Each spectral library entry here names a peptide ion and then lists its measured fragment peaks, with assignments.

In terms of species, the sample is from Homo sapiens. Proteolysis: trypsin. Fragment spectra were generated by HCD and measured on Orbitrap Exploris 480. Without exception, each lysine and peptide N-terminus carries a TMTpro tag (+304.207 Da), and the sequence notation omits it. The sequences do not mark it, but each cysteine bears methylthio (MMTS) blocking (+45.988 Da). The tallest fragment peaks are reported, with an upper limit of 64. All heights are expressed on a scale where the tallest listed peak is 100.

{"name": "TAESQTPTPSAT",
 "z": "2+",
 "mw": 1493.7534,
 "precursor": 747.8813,
 "mz": [110.071, 112.087, 115.087, 116.071, 136.076, 147.076, 157.098, 159.076, 167.082, 171.113, 175.119, 179.170, 181.097, 185.092, 198.124, 199.108, 216.099, 226.119, 226.668, 227.103, 230.170, 232.177, 233.180, 238.119, 244.129, 256.129, 304.162, 305.215, 323.226, 357.176, 375.188, 376.288, 388.289, 404.283, 406.262, 420.242, 433.274, 434.257, 475.321, 477.300, 505.295, 505.329, 535.269, 548.301, 548.373, 562.246, 576.331, 577.334, 594.340, 598.271, 606.343, 634.339, 647.370, 648.371, 675.363, 693.375, 710.401, 821.431, 894.486, 904.467, 922.480, 1334.630, 1337.640, 1339.645],
 "relInt": [41, 30, 20, 19, 25, 22, 60, 17, 40, 27, 86, 18, 31, 50, 16, 27, 20, 25, 36, 16, 75, 18, 34, 53, 27, 42, 57, 100, 22, 27, 65, 54, 17, 56, 55, 32, 19, 20, 17, 27, 30, 20, 48, 22, 32, 35, 20, 21, 20, 17, 73, 45, 33, 54, 21, 38, 20, 68, 16, 26, 36, 33, 32, 55],
 "ann": ["", "", "", "", "", "", "", "", "", "", "", "", "", "", "", "", "", "", "", "", "", "", "", "", "", "", "", "tag ion", "", "y4-H2O", "y4", "", "", "", "b1", "", "", "", "", "b2", "", "", "", "", "", "", "", "", "", "", "b3", "", "", "", "b4-H2O", "b4", "", "b5", "a6", "b6-H2O", "b6", "", "", ""]}
Confidence: high, 99%

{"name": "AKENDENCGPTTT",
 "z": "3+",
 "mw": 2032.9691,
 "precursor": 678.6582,
 "mz": [110.072, 112.051, 120.066, 120.081, 122.009, 136.076, 155.082, 159.077, 171.113, 175.119, 179.170, 181.097, 185.092, 199.108, 203.103, 211.108, 221.113, 226.668, 230.170, 232.178, 233.181, 238.119, 282.145, 286.140, 305.214, 323.226, 342.092, 376.252, 388.289, 390.784, 404.283, 404.781, 418.299, 419.258, 451.320, 469.302, 493.295, 526.323, 530.811, 548.338, 550.385, 564.404, 583.398, 583.836, 617.270, 634.362, 648.359, 661.423, 691.383, 705.380, 740.043, 765.880, 768.401, 779.880, 808.387, 818.463, 1011.542, 1134.583, 1195.555, 1195.659, 1196.652, 1198.681, 1202.683, 1468.647],
 "relInt": [34, 15, 34, 14, 27, 29, 33, 15, 29, 34, 12, 54, 61, 19, 60, 15, 39, 13, 92, 31, 52, 27, 11, 16, 100, 29, 12, 33, 31, 14, 18, 38, 17, 12, 96, 33, 18, 26, 13, 14, 14, 13, 12, 93, 16, 12, 60, 14, 22, 60, 12, 16, 18, 26, 15, 16, 14, 13, 17, 15, 16, 13, 16, 13],
 "ann": ["", "", "y1", "", "", "", "", "", "", "", "", "", "", "", "y2-H2O", "", "y2", "", "", "", "", "", "", "", "tag ion", "", "", "b1", "", "", "", "b2 2+", "", "", "", "b3 2+", "", "b4 2+", "", "", "", "", "", "b5 2+", "", "", "b6 2+", "", "", "b7 2+", "", "", "", "b8 2+", "b9 2+", "", "", "", "", "", "", "", "", ""]}
Confidence: high, 99%

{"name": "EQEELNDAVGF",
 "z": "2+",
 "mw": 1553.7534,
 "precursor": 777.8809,
 "mz": [110.071, 120.081, 135.210, 136.076, 137.662, 142.838, 152.038, 158.689, 159.092, 164.113, 166.086, 166.485, 167.416, 173.092, 177.103, 223.108, 226.667, 230.078, 230.171, 233.180, 241.083, 270.145, 305.215, 348.259, 362.237, 376.252, 388.287, 396.169, 398.619, 404.284, 418.298, 420.242, 434.257, 451.320, 452.213, 475.320, 487.619, 532.342, 562.316, 633.390, 646.410, 648.350, 691.358, 728.464, 742.111, 746.475, 820.402, 1570.428],
 "relInt": [20, 52, 12, 41, 13, 13, 14, 14, 22, 12, 34, 14, 12, 54, 14, 16, 32, 32, 71, 23, 23, 15, 65, 17, 18, 27, 14, 15, 12, 19, 19, 25, 53, 40, 14, 22, 15, 19, 22, 32, 15, 21, 52, 29, 14, 30, 100, 16],
 "ann": ["", "imm(F)", "", "", "", "", "", "", "", "", "y1", "", "", "", "", "y2", "", "", "", "", "", "", "tag ion", "", "", "", "", "", "", "", "", "", "b1", "", "", "", "", "", "b2", "", "", "", "b3", "", "", "", "b4", ""]}
Confidence: high, 99%

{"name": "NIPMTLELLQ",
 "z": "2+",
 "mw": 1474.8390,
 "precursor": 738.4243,
 "mz": [120.081, 123.905, 136.076, 147.077, 166.087, 169.098, 172.201, 187.144, 205.991, 215.140, 227.103, 232.177, 243.135, 260.161, 312.139, 315.201, 316.209, 323.226, 330.149, 370.808, 392.028, 419.257, 422.240, 422.986, 431.245, 451.320, 477.265, 504.347, 532.342, 607.379, 695.359, 719.466, 760.435, 843.474, 861.484, 955.432, 965.480, 1160.112, 1172.175],
 "relInt": [31, 6, 17, 48, 6, 6, 6, 8, 6, 18, 8, 9, 13, 13, 32, 12, 7, 9, 8, 7, 6, 35, 17, 6, 11, 7, 6, 15, 100, 7, 6, 9, 24, 17, 22, 9, 7, 6, 8],
 "ann": ["", "", "", "y1", "", "", "", "int. TL-CO", "", "int. TL", "", "", "y2-NH3", "y2", "int. PMT-H2O", "", "", "", "int. PMT", "", "", "b1", "", "", "", "", "", "a2", "b2", "", "", "", "b4", "b5-H2O", "b5", "", "", "", ""]}
Confidence: high, 99%

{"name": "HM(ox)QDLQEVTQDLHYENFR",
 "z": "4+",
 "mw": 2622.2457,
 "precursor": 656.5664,
 "mz": [110.071, 120.081, 136.076, 141.103, 158.093, 175.119, 201.123, 207.643, 212.103, 221.641, 226.666, 230.114, 230.170, 240.098, 241.083, 244.093, 251.150, 258.109, 295.158, 305.215, 323.226, 327.188, 328.114, 345.141, 349.571, 357.178, 358.902, 374.215, 376.189, 376.252, 382.582, 384.702, 388.288, 404.283, 414.279, 416.701, 418.299, 433.201, 436.230, 442.274, 451.320, 452.283, 469.320, 473.745, 523.319, 537.273, 537.849, 548.373, 565.273, 573.366, 589.309, 601.794, 622.902, 713.955, 728.336, 768.396, 865.397, 978.482, 1081.507, 1093.512, 1155.615, 1221.565, 1322.612, 2469.111],
 "relInt": [100, 20, 20, 10, 8, 32, 26, 26, 9, 40, 9, 12, 22, 8, 9, 14, 9, 13, 8, 34, 16, 9, 11, 14, 13, 8, 28, 9, 9, 11, 20, 39, 9, 9, 20, 49, 9, 14, 12, 61, 19, 8, 15, 10, 10, 14, 26, 14, 23, 11, 7, 11, 9, 8, 59, 10, 33, 25, 23, 17, 9, 12, 17, 9],
 "ann": ["imm(H)", "imm(F)", "imm(Y)", "", "y1-NH3", "y1", "int. VT", "", "int. TQ-H2O", "b1 2+", "", "int. TQ", "", "int. QE-H2O", "", "int. QD", "int. LH", "int. QE", "b2 2+", "tag ion", "", "", "", "int. TQD", "", "int. QDL", "", "", "", "", "", "", "", "", "a1", "b4 2+", "", "y6 2+", "y3", "b1", "", "", "", "", "", "b6 2+", "", "", "y4", "", "b2", "b7 2+", "", "", "y5", "b4-CH4SO", "y6", "y7", "", "y8", "", "y9", "y10", ""]}
Confidence: high, 99%

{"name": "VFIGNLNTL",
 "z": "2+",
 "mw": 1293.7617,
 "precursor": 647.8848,
 "mz": [110.060, 110.072, 120.081, 124.112, 136.076, 138.055, 143.082, 152.107, 170.118, 171.077, 172.072, 183.113, 187.144, 188.103, 197.129, 198.087, 200.140, 201.123, 203.103, 205.097, 215.139, 216.098, 217.083, 217.134, 226.666, 228.135, 230.170, 233.150, 233.165, 233.180, 240.135, 243.134, 249.160, 284.161, 285.155, 305.215, 312.156, 323.225, 329.182, 330.166, 376.289, 404.283, 418.300, 426.206, 436.256, 483.721, 523.358, 541.233, 549.283, 551.352, 598.278, 599.319, 636.441, 664.436, 690.808, 720.458, 721.458, 733.477, 790.478, 807.507, 835.501, 920.593, 948.584, 1021.395],
 "relInt": [3, 7, 35, 3, 7, 6, 4, 4, 5, 7, 8, 5, 5, 8, 4, 3, 5, 3, 22, 3, 8, 14, 3, 3, 3, 7, 5, 14, 3, 3, 10, 5, 5, 9, 3, 21, 3, 5, 10, 11, 12, 76, 3, 5, 4, 7, 8, 32, 3, 100, 3, 7, 10, 29, 4, 4, 43, 3, 3, 9, 46, 3, 3, 3],
 "ann": ["", "", "imm(F)", "", "", "", "", "", "", "", "int. GN", "", "", "int. NT-CO", "", "int. NT-H2O", "int. NL-CO", "", "", "", "y2-H2O", "int. NT", "", "", "", "int. NL", "", "y2", "", "", "", "", "", "", "int. IGN", "tag ion", "", "", "y3-H2O", "y3-NH3", "a1", "b1", "", "", "", "", "a2", "", "", "b2", "", "", "a3", "b3", "", "", "b4", "", "", "a5", "b5", "a6", "b6", ""]}
Confidence: high, 99%